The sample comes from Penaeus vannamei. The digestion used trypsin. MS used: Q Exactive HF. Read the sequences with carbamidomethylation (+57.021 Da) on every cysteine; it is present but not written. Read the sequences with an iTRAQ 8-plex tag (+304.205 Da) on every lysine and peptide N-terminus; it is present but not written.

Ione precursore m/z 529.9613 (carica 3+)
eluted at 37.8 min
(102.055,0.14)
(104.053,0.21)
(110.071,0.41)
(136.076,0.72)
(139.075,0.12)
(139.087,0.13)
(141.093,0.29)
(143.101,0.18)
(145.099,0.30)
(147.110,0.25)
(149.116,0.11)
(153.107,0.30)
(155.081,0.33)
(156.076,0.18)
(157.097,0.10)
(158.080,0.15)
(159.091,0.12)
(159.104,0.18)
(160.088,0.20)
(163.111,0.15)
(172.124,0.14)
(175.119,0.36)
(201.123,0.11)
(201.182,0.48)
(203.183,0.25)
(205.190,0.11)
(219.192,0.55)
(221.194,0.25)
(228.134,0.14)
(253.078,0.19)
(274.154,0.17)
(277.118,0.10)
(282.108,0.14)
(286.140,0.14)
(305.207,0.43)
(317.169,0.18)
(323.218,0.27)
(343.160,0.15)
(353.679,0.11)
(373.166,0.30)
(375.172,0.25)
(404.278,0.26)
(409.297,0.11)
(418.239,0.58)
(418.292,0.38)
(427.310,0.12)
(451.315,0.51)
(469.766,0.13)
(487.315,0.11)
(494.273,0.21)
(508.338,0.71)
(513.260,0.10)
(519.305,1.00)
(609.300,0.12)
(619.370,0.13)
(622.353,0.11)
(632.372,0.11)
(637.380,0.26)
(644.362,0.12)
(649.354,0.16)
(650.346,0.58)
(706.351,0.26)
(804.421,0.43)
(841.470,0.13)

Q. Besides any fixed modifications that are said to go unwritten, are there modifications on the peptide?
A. No, none.

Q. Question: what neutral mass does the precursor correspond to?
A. The calculation (m/z − 1.00728) × 3 returns 1586.862 Da.

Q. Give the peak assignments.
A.
451.32: y1 +K
508.34: y2 +G
637.38: y3 +E
841.47: y5 +GF
469.77: y6++ +P
404.28: b1 +V
519.31: b2 +D
650.35: b3 +M
804.42: b5 +PG
619.37: y3-H2O
622.35: a3
102.06: Imm-E
104.05: Imm-M

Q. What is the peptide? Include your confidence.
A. VDMPGFEGK [near certain, 99%]

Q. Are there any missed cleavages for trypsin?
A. No missed sites.

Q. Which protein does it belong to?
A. Uncharacterized protein (C7M84_008331, A0A3R7QAY8), residues 50 to 58.

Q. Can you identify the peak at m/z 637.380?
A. At m/z 637.380: y3, corresponding to the last 3 residues (EGK), charge 1+.

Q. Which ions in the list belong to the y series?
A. y1, y2, y3, y5 and y6.